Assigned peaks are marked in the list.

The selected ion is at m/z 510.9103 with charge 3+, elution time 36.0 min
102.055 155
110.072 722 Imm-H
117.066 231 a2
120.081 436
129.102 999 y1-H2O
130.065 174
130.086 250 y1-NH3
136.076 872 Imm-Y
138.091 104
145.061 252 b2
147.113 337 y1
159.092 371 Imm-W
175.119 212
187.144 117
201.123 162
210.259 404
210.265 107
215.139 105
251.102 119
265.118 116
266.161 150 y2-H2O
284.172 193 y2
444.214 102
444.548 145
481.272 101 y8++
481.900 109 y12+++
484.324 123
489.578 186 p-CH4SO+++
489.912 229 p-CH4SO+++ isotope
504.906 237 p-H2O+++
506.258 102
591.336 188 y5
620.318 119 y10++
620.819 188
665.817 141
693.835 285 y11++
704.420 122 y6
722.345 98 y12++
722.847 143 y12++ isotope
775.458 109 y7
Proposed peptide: SGM(+15.99)DYWALGHIHK - 0.99
Molecular formula: C69H99N19O19S | Calculated mass: 1529.7085 Da | Mass error: +0.4 ppm | Explained intensity: 68% | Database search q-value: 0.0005 | Source protein: Uncharacterized metallophosphoesterase YhaO (yhaO, O07522) | Protein's organism: Bacillus subtilis | Observed mass: 1529.709 Da

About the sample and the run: Biological source: Bacillus subtilis subsp. subtilis str. 168. Recorded for this sample: strain: 168; material: cell debris (insoluble fraction); treatment: in-cell crosslinking with DSSO; fraction: SCX 14. The proteins had been digested by trypsin. Spectra were acquired on Q Exactive HF.